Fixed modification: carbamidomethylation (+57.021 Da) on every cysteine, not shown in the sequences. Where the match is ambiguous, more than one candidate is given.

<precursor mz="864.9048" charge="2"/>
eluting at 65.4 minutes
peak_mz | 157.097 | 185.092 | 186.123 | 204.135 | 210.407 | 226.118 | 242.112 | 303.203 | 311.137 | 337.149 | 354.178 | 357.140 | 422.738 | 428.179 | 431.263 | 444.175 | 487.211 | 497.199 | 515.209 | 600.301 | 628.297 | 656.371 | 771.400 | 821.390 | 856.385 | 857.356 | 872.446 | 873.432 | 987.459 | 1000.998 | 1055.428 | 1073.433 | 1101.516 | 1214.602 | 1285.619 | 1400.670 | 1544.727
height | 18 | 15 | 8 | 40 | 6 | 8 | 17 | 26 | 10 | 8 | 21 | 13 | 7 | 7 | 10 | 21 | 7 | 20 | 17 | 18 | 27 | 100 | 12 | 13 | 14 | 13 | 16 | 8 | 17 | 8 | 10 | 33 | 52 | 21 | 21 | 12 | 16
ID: SPGSDAINDTDPQQVGK
Match confidence: very high, 99%
Calculated mass: 1727.7962 Da
Explained intensity: 95%
Source protein: Probable 2,3-bisphosphoglycerate-independent phosphoglycerate mutase (apgM, O66820)
Protein positions: 173-189
Assignments: 656.371 y(6), 1101.516 y(10), 204.135 y(2), 1073.433 b(11), 628.297 b(7), 303.203 y(3), 444.175 b(5), 354.178 int PQQ, 1214.602 y(11), 1285.619 y(12), 497.199 b(6)-18, 157.097 a(2), 600.301 a(7), 515.209 b(6), 242.112 b(3), 987.459 y(9), 872.446 y(8), 1544.727 y(15), 185.092 b(2), 856.385 precursor-17^2+, 857.356 b(9), 357.140 int PGSD, 821.390 y(16)^2+, 771.400 y(7), 1400.670 y(13), 431.263 y(4), 311.137 b(4)-18, 1055.428 b(11)-18, 226.118 int PQ, 186.123 y(2)-18, 487.211 a(6), 428.179 int PGSDA

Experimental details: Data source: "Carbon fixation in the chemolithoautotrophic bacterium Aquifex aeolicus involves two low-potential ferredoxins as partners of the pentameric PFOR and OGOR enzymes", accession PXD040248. Species of origin: Aquifex aeolicus. Recorded for this sample: strain: VF5; material: cells; medium: SME mineral medium with thiosulfate under H2/CO2; time: late exponential phase; extract: total protein extract (5% SDS), S-Trap digestion. Enzyme: trypsin. Instrument: Q Exactive; fragmentation: HCD.